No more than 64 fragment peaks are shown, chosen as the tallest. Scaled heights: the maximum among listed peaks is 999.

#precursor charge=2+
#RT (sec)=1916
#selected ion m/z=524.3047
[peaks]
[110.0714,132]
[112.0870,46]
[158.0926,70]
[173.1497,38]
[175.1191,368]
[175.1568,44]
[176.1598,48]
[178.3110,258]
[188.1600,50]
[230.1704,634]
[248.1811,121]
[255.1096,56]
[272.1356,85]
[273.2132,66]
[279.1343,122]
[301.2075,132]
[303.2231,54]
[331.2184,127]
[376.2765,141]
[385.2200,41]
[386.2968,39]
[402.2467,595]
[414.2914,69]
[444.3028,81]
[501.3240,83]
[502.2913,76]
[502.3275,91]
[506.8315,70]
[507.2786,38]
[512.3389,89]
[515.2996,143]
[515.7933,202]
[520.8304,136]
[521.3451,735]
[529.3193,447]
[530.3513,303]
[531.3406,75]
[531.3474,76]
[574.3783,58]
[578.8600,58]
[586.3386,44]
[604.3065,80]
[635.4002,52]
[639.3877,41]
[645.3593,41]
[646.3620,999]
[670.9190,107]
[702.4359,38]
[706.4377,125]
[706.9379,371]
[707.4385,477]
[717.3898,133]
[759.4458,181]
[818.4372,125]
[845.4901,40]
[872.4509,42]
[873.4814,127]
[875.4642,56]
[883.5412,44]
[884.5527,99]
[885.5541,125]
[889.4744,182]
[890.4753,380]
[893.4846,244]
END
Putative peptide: [TMT6plex]-TLSDLNR (confidence 95%)
PTMs: a TMT 6/10/11-plex tag on the N-terminus
Chemical formula: C41[13C]4H79N12[15N]O15
Calculated mass: 1046.5923 Da
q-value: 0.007
Neutral mass: 1046.595 Da
Assignments:
646.3620 b4
230.1704 whole tag
402.2467 y3
175.1191 y1
515.7933 precursor-17(2+)
759.4458 b5
515.2996 precursor-18(2+)
717.3898 y6
331.2184 b1
873.4814 b6
272.1356 y2-17
444.3028 b2
604.3065 y5
158.0926 y1-17
303.2231 a1
112.0870 imm(R-17)
385.2200 y3-17
845.4901 a6

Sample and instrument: Taxonomy: Arabidopsis thaliana. Sample details: strain: Col-4; material: seedlings; genotype: wild type; medium: half-strength Murashige and Skoog, 1% sucrose, agar; fraction: 5. The sample was digested using trypsin. For these measurements the instrument was Orbitrap Fusion Lumos and fragmentation was done by HCD.